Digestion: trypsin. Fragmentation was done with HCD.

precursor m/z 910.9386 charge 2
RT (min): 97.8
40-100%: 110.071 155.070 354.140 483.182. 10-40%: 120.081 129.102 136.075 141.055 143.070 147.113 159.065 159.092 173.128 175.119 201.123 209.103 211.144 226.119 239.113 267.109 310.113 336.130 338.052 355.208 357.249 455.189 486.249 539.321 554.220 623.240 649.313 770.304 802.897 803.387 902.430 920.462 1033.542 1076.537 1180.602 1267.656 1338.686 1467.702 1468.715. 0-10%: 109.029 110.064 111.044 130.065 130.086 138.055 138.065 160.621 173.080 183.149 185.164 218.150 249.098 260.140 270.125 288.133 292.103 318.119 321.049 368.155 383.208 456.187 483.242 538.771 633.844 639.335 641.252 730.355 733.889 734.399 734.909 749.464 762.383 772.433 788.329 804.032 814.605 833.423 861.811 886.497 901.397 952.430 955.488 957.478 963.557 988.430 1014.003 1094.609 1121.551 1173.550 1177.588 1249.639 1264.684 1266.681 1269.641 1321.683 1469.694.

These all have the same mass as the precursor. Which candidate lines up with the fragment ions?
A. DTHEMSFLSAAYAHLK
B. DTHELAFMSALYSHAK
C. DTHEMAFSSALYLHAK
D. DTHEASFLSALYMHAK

Answer: D, DTHEASFLSALYMHAK. The counts of b and y ions that match are 6 for A, 8 for B, 8 for C and 21 for D.

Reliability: confident
Annotated peaks:
110.071 H immonium
483.182 b4
354.140 b3
355.208 y3
1267.656 y11
1338.686 y12
920.462 y8
554.220 b5
267.109 int HE
129.102 y1-18
1033.542 y9
147.113 y1
1468.715 y13 13C
486.249 y4
336.130 b3-18
1467.702 y13
455.189 a4
239.113 int TH
1180.602 y10
136.075 Y immonium
649.313 y5
209.103 int HA
902.430 precursor-17(2+)
802.897 y14(2+)
623.240 b6-18
201.123 y2-17
770.304 b7-18
120.081 F immonium
901.397 b8
641.252 b6
218.150 y2
130.086 y1-17
249.098 int HE-18
833.423 y7
368.155 int THE
762.383 y6
1249.639 y11-18
988.430 b9
788.329 b7